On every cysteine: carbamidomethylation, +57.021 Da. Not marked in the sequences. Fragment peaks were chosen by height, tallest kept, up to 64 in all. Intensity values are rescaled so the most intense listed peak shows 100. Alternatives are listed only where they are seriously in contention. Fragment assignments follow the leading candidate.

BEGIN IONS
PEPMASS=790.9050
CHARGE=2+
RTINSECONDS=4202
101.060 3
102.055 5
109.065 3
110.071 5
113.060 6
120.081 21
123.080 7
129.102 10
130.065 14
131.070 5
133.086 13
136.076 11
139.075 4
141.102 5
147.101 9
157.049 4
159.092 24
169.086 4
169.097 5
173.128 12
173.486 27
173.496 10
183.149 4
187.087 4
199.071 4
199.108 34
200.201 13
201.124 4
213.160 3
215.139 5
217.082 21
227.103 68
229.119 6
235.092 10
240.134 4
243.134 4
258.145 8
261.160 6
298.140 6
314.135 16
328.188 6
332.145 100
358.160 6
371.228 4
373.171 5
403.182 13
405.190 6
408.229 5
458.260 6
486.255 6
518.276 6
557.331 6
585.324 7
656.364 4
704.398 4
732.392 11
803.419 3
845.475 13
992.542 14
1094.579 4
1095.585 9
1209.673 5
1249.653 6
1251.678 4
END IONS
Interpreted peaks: y2 (235.092); y3 (332.145); y4 (403.182); b2 (258.145); b3 (373.171); b4 (486.255); b5 (585.324); b6 (732.392); b7 (845.475); b8 (992.542); b10 (1249.653); y2-H2O (217.082); y3-H2O (314.135); b2-H2O (240.134); a4 (458.260); a5 (557.331); a6 (704.398); internal-AP-CO (141.102); internal-AP (169.097); internal-PE-CO (199.108); internal-DL-CO (201.124); internal-LV (213.160); internal-PE (227.103); internal-DL (229.119); internal-FI (261.160); internal-APE (298.140); internal-DLV (328.188); internal-EDL (358.160); internal-FWA (405.190); internal-FIF (408.229); internal-IFWA (518.276); imm E (102.055); imm F (120.081); imm W (159.092)
Possible sequences:
#1 KEDLVFIFWAPES (very high)
Mods: none | Elemental formula: C77H109N15O21 | Precursor mass error: +2.0 ppm | Explained intensity: 69% | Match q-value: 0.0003 | Observed mass: 1579.795 Da | Termini: one end was not made by the enzyme

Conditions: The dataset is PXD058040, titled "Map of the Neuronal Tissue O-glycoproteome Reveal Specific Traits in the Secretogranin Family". Sample species: Homo sapiens. Sample conditions: strain: SH-SY5Y; material: conditioned culture medium (secretome); genotype: wild type; medium: serum-free RPMI. Proteins were digested with trypsin. Setup: Orbitrap Fusion, HCD.